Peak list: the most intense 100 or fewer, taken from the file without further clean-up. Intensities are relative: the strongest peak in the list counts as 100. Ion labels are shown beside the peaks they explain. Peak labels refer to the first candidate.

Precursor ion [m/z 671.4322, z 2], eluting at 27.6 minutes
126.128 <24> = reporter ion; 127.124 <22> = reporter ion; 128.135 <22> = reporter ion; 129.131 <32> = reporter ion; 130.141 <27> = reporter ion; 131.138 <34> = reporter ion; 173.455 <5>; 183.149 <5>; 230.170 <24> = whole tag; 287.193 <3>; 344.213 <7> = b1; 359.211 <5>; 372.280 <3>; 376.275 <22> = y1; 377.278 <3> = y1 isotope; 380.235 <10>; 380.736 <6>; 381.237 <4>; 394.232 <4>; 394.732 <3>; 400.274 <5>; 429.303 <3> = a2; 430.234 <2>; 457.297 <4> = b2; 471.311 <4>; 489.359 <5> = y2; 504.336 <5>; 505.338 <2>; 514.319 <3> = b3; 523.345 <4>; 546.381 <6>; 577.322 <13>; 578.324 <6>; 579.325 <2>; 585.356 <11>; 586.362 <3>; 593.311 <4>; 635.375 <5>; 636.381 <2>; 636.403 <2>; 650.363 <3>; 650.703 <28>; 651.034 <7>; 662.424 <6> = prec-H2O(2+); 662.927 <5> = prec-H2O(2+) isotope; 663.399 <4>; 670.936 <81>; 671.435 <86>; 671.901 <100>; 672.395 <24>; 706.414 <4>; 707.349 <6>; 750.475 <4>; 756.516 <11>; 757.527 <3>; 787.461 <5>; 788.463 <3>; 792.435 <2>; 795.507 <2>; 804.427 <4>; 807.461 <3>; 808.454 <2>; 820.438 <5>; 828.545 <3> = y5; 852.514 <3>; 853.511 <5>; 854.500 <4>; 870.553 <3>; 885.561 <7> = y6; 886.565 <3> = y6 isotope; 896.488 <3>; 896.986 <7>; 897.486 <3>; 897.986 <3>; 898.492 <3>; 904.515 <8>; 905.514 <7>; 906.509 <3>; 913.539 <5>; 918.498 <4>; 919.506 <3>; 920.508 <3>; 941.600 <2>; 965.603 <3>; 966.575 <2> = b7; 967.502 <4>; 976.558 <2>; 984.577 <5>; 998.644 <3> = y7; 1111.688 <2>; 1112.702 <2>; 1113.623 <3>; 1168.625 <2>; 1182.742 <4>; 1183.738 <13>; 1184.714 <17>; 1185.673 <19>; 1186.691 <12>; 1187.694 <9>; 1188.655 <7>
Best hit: (tmt)-NIGPLEIK(tmt)
Probability correct: 0.80
Precursor neutral mass: 1340.850 Da
Looks chimeric with: (tmt)-GIANPLGIK(tmt) (2+, m/z 670.93): b2 400.274, b3 471.311, y3 546.381, b4 585.356, y5 756.516, b7 852.514, y7 941.600, b8 965.603

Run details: The sample comes from Arabidopsis thaliana. The sample: material: seedling. Protease used: trypsin. Fragment spectra were generated by HCD and measured on Q Exactive.